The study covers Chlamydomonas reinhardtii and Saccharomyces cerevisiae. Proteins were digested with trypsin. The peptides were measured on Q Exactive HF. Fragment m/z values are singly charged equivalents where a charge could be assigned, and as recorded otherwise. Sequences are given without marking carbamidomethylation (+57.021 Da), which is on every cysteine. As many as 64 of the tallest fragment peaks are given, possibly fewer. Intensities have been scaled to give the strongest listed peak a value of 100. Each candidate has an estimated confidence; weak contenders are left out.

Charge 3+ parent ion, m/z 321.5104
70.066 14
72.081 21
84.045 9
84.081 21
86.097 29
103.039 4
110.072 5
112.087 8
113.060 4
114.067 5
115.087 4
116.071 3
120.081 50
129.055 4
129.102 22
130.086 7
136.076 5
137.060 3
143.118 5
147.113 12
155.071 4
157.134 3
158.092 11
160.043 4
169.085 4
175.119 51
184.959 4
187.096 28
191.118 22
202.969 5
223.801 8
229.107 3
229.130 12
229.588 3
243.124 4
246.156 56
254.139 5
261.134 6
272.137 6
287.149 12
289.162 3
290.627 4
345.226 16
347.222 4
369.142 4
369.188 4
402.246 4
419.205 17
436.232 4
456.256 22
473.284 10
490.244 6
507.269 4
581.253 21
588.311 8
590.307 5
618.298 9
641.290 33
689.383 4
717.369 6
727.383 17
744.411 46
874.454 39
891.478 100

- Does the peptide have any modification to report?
  No reportable modification.

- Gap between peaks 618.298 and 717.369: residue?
  Taking the difference yields 99.071, in agreement with valine (V), residue mass 99.068.

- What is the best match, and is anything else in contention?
  AFRDQVAR - confident

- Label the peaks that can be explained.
  175.119: y_1, 246.156: y_2, 345.226: y_3, 473.284: y_4, 588.311: y_5, 744.411: y_6, 891.478: y_7, 490.244: b_4, 618.298: b_5, 717.369: b_6, 158.092: y_1-NH3, 229.130: y_2-NH3, 456.256: y_4-NH3, 727.383: y_6-NH3, 874.454: y_7-NH3, 191.118: a_2, 347.222: a_3, 590.307: a_5, 272.137: int RD, 419.205: int FRD, 72.081: imm(V), 84.045: imm(Q-NH3), 112.087: imm(R-NH3), 120.081: imm(F)